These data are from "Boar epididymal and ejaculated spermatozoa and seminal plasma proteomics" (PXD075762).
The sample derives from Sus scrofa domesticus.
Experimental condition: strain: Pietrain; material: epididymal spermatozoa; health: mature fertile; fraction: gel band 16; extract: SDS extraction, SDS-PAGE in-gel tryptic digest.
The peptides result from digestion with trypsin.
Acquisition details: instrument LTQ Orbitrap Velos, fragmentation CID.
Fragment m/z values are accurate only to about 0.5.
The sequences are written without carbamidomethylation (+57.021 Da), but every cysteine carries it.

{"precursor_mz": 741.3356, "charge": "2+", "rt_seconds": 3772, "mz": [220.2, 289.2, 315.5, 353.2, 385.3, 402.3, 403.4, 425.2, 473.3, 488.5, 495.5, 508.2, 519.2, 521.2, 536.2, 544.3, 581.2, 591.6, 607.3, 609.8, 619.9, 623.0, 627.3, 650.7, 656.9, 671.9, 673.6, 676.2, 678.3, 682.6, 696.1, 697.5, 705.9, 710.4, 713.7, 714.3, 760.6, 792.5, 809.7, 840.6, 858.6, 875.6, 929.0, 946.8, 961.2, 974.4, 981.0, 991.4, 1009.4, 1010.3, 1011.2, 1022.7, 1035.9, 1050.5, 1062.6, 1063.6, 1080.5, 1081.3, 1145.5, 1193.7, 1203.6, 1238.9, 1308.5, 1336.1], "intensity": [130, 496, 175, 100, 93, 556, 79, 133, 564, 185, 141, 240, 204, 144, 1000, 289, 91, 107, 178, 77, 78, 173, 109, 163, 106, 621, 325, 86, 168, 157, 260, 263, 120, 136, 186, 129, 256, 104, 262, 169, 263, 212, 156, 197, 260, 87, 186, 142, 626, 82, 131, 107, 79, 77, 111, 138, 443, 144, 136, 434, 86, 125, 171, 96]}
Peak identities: 289.2 -> y2 +NR, 402.3 -> y3 +I, 473.3 -> y4 +A, 544.3 -> y5 +A, 673.6 -> y6 +E, 760.6 -> y7 +S, 875.6 -> y8 +D, 536.2 -> b4, 607.3 -> b5 +A, 1009.4 -> b9, 1080.5 -> b10 +A, 1193.7 -> b11 +I, 385.3 -> y3-NH3, 619.9 -> y11-H2O^2+, 519.2 -> b4-NH3, 792.5 -> b7-NH3, 991.4 -> b9-H2O, 1062.6 -> b10-H2O, 1063.6 -> b10-NH3, 508.2 -> a4, 403.4 -> y3 13C, 1010.3 -> b9 13C
Top hit: [Gln->pyro-Glu]-QNFYADSEAAINR (very strong)
Formula: C64H92N18O23 | Theoretical neutral mass: 1480.6583 Da | Share of listed intensity explained: 50% | Backbone bonds with an ion: 8 of 12 | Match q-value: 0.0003